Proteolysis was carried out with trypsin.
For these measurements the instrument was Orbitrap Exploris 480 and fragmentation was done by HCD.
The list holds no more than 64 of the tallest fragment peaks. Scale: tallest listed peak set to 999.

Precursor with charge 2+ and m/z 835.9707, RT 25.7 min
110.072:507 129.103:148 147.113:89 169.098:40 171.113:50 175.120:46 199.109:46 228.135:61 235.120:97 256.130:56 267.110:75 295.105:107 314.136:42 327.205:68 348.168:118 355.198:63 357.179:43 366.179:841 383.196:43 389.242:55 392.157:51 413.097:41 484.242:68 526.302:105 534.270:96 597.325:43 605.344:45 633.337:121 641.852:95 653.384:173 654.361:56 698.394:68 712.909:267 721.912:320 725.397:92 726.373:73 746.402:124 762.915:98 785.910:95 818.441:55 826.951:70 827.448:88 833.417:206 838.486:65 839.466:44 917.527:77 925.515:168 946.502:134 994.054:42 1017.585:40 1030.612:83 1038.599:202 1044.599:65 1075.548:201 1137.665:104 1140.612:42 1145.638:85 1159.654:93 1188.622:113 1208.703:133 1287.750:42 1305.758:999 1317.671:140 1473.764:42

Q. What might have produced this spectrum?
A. VEHPAVLSLAQHLEK [secure]

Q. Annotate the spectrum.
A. {"y1": 147.113, "y3": 389.242, "y4": 526.302, "y5": 654.361, "y6": 725.397, "y7": 838.486, "y8": 925.515, "y9": 1038.599, "y10": 1137.665, "y11": 1208.703, "y12": 1305.758, "y12^2+": 653.384, "y13^2+": 721.912, "b3": 366.179, "b5": 534.270, "b6": 633.337, "b10": 1017.585, "b11": 1145.638, "b12^2+": 641.852, "b13^2+": 698.394, "b14^2+": 762.915, "y1-H2O": 129.103, "y12-H2O": 1287.750, "y13-H2O^2+": 712.909, "b3-H2O": 348.168, "a6": 605.344, "prec-NH3^2+": 827.448, "internal-PA": 169.098, "internal-AV": 171.113, "internal-HP": 235.120, "internal-EH": 267.110, "immonium H": 110.072}
Further peaks fit a co-eluting peptide: TPGVEIEISGGGSGNGIK, 2+, precursor 836.44. Ions: b2 199.109, b3 256.130, b4 355.198, b5 484.242, b6 597.325, b7 726.373, y10 833.417, y11 946.502, y12 1075.548, y13 1188.622, y14 1317.671, y16 1473.764